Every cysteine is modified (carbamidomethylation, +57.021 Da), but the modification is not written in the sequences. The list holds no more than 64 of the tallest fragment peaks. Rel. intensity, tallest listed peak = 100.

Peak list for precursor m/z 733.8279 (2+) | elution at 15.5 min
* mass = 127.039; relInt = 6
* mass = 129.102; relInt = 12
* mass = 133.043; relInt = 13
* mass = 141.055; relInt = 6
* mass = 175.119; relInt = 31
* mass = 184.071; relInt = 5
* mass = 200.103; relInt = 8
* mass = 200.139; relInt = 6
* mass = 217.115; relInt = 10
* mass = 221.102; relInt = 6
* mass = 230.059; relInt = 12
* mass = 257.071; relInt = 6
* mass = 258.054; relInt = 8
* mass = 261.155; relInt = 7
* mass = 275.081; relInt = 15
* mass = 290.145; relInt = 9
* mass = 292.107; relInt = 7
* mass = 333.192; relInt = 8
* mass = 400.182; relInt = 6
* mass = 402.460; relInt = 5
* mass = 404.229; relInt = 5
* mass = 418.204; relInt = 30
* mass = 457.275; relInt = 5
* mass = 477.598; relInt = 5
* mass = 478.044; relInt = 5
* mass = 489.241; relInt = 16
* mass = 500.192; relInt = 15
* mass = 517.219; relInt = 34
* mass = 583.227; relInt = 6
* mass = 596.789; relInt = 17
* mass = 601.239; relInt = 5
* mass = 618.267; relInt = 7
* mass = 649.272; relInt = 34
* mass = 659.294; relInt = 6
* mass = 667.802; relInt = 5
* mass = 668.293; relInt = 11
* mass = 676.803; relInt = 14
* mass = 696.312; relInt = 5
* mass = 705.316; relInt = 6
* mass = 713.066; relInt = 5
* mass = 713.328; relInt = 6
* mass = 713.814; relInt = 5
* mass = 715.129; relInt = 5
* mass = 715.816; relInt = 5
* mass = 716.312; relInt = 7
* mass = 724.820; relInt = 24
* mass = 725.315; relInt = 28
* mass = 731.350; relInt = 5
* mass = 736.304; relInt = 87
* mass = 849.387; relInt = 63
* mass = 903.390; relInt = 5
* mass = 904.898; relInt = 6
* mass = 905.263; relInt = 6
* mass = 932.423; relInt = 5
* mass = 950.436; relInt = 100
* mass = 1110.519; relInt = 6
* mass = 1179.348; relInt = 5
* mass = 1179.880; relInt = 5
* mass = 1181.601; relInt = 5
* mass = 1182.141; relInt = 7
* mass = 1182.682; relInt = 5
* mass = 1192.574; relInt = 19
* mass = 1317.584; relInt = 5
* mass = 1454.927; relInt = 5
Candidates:
1. CNK[GG]TLSCAGADR 99%
Explained intensity: 69%; Backbone bonds with an ion: 9 of 11; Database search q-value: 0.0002; From protein: 60s ribosomal protein l10 (A0A0F7SYR7); Protein positions: 99-110
Interpreted peaks: 133.043 is a1 | 175.119 is y1 | 200.103 is AGA internal | 257.071 is b2-H2O | 258.054 is b2-NH3 | 275.081 is b2 | 290.145 is y2 | 418.204 is y4 | 457.275 is K[GG]TL internal | 489.241 is y5 | 500.192 is b3-NH3 | 517.219 is b3 | 596.789 is y10(2+) | 601.239 is b4-NH3 | 618.267 is b4 | 649.272 is y6 | 724.820 is precursor-H2O(2+) | 725.315 is precursor-NH3(2+) | 731.350 is b5 | 736.304 is y7 | 849.387 is y8 | 932.423 is y9-H2O | 950.436 is y9 | 1192.574 is y10

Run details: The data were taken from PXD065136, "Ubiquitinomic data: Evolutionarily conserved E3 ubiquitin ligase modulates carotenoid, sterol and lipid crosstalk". The sample comes from Phaffia rhodozyma. Sample details: strain: CBS 6938; genotype: wild type; material: cells; time: 12 h culture; extract: K-ε-GG ubiquitin remnant peptide enrichment. Protein cleavage by trypsin. Acquisition details: instrument Q Exactive HF-X, fragmentation HCD.